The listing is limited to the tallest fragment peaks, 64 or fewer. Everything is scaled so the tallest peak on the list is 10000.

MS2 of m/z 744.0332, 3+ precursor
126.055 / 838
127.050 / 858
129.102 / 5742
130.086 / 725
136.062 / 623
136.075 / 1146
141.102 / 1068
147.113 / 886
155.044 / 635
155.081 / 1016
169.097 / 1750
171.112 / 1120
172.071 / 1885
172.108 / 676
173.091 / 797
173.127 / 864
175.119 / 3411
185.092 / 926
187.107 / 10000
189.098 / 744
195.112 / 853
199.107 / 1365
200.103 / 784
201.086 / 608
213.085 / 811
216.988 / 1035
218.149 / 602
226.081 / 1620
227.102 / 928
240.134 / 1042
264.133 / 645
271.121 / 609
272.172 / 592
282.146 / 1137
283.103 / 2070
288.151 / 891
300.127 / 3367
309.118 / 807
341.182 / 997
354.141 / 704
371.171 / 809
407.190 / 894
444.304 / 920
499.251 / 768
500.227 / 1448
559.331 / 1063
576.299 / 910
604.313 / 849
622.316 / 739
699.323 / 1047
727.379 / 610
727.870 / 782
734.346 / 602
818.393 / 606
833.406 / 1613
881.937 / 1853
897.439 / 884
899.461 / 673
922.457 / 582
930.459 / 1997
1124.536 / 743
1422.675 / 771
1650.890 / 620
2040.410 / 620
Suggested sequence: MRPDQAPAKEPSNPPSPAATPA (high, 90%)
Formula: C95H152N28O32S | Precursor error: -3.2 ppm | Share of listed intensity explained: 27% | Cleavages seen: 6 of 21 | Protein match: Probable RNA-binding protein sce3 (ALT_3464, A0AAN4T9I1) | Specificity: one end was not made by the enzyme
Labelled peaks:
  187.107 y2
  922.457 y10
  288.151 b2
  500.227 b4
  699.323 b6
  1422.675 b13
  169.097 y2-18
  341.182 y4-18
  271.121 b2-17
  136.062 b2-17^2
  240.134 int APA
  264.133 int PPS-18
  282.146 int PPS

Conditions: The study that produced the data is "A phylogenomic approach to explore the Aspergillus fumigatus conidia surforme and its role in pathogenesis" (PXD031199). Recorded for this sample: material: conidial surface peptides (trypsin shaving); medium: potato dextrose agar. Digested with trypsin. Source instrument: Q Exactive HF.